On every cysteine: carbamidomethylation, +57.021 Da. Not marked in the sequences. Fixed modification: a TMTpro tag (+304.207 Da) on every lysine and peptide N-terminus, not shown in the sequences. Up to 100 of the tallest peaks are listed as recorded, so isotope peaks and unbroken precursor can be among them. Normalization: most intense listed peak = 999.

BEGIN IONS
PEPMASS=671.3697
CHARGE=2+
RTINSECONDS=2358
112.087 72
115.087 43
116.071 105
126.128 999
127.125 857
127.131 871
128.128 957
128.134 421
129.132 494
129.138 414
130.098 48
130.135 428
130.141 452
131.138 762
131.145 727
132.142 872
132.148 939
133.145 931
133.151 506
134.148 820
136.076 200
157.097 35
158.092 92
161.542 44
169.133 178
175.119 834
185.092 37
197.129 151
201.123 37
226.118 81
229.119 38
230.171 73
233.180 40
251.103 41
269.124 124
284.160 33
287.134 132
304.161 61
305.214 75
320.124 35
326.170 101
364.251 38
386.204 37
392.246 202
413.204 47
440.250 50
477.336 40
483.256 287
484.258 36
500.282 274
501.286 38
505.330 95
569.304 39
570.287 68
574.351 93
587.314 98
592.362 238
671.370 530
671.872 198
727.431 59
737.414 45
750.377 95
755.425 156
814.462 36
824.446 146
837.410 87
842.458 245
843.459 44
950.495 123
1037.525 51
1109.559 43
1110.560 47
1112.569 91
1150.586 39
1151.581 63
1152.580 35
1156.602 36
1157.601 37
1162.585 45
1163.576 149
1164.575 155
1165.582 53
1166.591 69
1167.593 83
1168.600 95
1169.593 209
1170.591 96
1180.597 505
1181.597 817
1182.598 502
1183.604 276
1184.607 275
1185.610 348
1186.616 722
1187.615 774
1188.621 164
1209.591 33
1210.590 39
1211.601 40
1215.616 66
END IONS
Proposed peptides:
1) SLSYSPVER (confident)
Modified residues: only the fixed ones
Formula: C53[13C]7H97N13[15N]2O19
Precursor mass error: -0.9 ppm
Explained intensity: 70%
Cleavages seen: 7 of 8
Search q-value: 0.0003
From protein: Serine/arginine repetitive matrix protein 2 (SRRM2, Q9UQ35)
Protein positions: 2690-2698
Stretches of unproven order: P6-V7
Annotated peaks:
175.119 → y1+
304.161 → y2+
500.282 → y4+
587.314 → y5+
750.377 → y6+
837.410 → y7+
950.495 → y8+
392.246 → b1+
505.330 → b2+
592.362 → b3+
755.425 → b4+
842.458 → b5+
158.092 → y1-NH3+
287.134 → y2-NH3+
386.204 → y3-NH3+
483.256 → y4-NH3+
569.304 → y5-H2O+
570.287 → y5-NH3+
574.351 → b3-H2O+
737.414 → b4-H2O+
824.446 → b5-H2O+
364.251 → a1+
477.336 → a2+
727.431 → a4+
814.462 → a5+
671.370 → parent++
284.160 → internal SPV
326.170 → internal PVE
413.204 → internal SPVE
112.087 → Imm-R-NH3
136.076 → Imm-Y
305.214 → cleaved tag
126.128 → reporter ion
127.125 → reporter ion
127.131 → reporter ion
128.128 → reporter ion
128.134 → reporter ion
129.132 → reporter ion
129.138 → reporter ion
130.135 → reporter ion
130.141 → reporter ion
131.138 → reporter ion
131.145 → reporter ion
132.142 → reporter ion
132.148 → reporter ion
133.145 → reporter ion
133.151 → reporter ion
134.148 → reporter ion
484.258 → y4-NH3+ M+1
501.286 → y4+ M+1
671.872 → parent++ M+1
843.459 → b5+ M+1

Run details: Taxon: Homo sapiens. Time-resolved IMPRINTS-CETSA was used to profile changes in protein thermal stability and abundance in HEK293 cells treated with urolithin. Cells from three biological replicates treated with DMSO or urolithin for 30 min, 2 h, 6 h and 12 h were heated and multiplexed with TMT16 labels, and each multiplex was fractionated before LC-MS. Cleaved with trypsin. Spectra were recorded on Q Exactive using HCD fragmentation.